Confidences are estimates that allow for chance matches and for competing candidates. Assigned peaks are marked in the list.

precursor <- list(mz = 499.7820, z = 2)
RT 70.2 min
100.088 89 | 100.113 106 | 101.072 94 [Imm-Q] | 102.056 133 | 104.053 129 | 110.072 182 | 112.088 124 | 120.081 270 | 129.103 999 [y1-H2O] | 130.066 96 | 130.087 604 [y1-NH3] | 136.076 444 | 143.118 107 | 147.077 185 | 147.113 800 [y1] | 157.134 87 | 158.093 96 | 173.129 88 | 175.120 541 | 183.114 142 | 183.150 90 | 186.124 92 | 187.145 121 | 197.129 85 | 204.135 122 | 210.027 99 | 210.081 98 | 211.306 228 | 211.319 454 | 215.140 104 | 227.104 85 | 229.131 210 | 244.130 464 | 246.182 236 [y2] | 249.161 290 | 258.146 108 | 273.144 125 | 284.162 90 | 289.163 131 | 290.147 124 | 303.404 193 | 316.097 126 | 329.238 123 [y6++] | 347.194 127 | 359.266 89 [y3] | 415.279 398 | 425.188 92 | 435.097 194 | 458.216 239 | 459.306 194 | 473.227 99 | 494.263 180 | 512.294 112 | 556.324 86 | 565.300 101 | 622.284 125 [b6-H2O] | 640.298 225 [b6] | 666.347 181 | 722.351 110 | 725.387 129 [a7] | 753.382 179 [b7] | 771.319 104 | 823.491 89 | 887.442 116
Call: [Gln->pyro-Glu]-QDDGKLLVK [0.99]
Mods: cyclisation to pyroglutamate on the N-terminus
Molecular formula: C44H75N11O15
Calculated mass: 997.5444 Da
Error: +5.0 ppm
Intensity explained: 29%
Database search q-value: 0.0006
Measured neutral mass: 997.549 Da
Order taken from the database: Q1-D3, G4-L6

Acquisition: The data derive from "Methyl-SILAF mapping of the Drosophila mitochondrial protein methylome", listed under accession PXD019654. This sample is of Drosophila melanogaster origin. Enzyme: trypsin. Note that fragmentation was by HCD.